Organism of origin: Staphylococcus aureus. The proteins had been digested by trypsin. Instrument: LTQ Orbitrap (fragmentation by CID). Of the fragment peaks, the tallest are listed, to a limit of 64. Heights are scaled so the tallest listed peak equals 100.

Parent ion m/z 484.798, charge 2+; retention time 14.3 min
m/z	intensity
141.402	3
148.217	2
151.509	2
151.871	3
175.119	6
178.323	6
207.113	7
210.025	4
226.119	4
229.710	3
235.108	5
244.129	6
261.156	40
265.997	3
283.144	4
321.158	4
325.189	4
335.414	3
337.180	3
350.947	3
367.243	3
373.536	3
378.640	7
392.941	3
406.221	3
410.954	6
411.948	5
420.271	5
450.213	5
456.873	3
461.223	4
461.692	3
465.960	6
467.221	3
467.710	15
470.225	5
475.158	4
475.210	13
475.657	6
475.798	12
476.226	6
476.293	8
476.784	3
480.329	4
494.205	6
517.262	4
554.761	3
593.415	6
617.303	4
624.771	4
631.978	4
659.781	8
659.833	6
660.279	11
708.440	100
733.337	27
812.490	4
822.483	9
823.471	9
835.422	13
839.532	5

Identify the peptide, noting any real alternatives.
RPIILDNK
Posterior probability: 0.95

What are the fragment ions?
y2 (261.156) | y7 (812.490) | b3 (367.243) | b4 (480.329) | b5 (593.415) | b6 (708.440) | b7 (822.483) | y2-NH3 (244.129)

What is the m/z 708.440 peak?
The ion b6 gives the peak at m/z 708.440; it corresponds to the first 6 residues (RPIILD), charge 1+.

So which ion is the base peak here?
m/z 708.440 is identified as b6, representing the first 6 residues (RPIILD), charge 1+.